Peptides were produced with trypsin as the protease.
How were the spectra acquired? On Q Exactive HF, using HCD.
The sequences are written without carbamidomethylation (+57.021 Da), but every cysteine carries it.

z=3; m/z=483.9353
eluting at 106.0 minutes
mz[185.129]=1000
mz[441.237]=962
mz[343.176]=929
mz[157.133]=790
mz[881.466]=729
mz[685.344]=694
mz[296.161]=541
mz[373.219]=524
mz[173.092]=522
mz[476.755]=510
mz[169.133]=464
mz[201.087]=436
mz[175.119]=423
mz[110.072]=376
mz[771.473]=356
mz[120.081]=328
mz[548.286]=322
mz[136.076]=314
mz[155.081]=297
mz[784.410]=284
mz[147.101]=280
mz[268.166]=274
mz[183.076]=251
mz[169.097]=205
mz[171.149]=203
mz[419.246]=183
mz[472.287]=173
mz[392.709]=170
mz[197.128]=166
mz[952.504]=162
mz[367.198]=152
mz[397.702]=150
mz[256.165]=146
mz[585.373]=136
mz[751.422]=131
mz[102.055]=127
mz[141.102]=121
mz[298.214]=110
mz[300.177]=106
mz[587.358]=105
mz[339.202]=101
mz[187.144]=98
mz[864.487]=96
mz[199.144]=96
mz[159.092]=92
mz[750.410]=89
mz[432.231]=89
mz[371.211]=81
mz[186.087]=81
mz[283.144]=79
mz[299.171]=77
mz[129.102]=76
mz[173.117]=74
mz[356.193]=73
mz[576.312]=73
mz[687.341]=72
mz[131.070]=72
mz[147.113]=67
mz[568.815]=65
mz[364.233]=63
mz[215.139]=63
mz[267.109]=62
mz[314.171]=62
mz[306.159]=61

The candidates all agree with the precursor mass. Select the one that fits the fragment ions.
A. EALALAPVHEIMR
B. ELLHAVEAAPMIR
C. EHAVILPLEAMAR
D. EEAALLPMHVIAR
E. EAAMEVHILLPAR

It's A: EALALAPVHEIMR. For the b and y ions, the match counts are 15 for A, 3 for B, 2 for C, 1 for D and 2 for E.

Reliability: 99%
What each peak is:
y1 +R 175.119
y2 +M 306.159
y3 +I 419.246
y4 +E 548.286
y5 +H 685.344
y5++ 343.176
y6 +V 784.410
y6++ 392.709
y7 +P 881.466
y7++ 441.237
y8 +A 952.504
y8++ 476.755
y10++ +AL 568.815
b2 +EA 201.087
b3 +L 314.171
y7-H2O++ 432.231
b2-H2O 183.076
b3-H2O 296.161
b4-H2O 367.198
a1 102.055
a2 173.092
int AP-CO 141.102
int AL-CO 157.133
int AP 169.097
int PV-CO 169.133
int AL 185.129
int PV 197.128
int ALA 256.165
int HE 267.109
int APV 268.166
int LAL 298.214
int PVHEI 576.312
imm. H 110.072
Further peaks fit a co-eluting peptide: ILHSINALLVPTR (3+), giving b3 364.233, y3 373.219, y4 472.287, y5 585.373